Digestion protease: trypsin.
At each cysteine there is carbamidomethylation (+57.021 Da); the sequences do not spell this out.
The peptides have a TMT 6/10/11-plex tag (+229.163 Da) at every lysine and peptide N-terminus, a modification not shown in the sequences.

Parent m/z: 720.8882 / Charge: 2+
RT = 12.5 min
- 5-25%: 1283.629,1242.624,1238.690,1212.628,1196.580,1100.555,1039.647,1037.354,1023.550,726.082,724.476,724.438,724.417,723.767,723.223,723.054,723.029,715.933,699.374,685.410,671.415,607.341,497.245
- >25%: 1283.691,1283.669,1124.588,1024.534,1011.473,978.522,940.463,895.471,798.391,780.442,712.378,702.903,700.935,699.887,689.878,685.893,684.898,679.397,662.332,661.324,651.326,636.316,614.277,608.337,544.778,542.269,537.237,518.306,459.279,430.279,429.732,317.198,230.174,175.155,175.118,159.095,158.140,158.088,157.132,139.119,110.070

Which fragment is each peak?
H immonium = 110.070, y1 = 175.118, b1 = 317.198, y4 = 430.279, b8-H2O(2+) = 497.245, a3 = 518.306, b4 = 661.324, parent-NH3(2+) = 712.378, y8 = 780.442, b5 = 798.391, y9 = 895.471, b7 = 940.463, y10 = 1023.550, y11 = 1124.588

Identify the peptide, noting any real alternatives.
STQDHAAAAIAR
Estimated confidence: 99%

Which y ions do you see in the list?
y1, y4, y8, y9, y10 and y11.

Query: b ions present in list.
b1, b4, b5 and b7.

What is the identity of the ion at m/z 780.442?
m/z 780.442 is identified as y8, representing the last 8 residues (HAAAAIAR), charge 1+.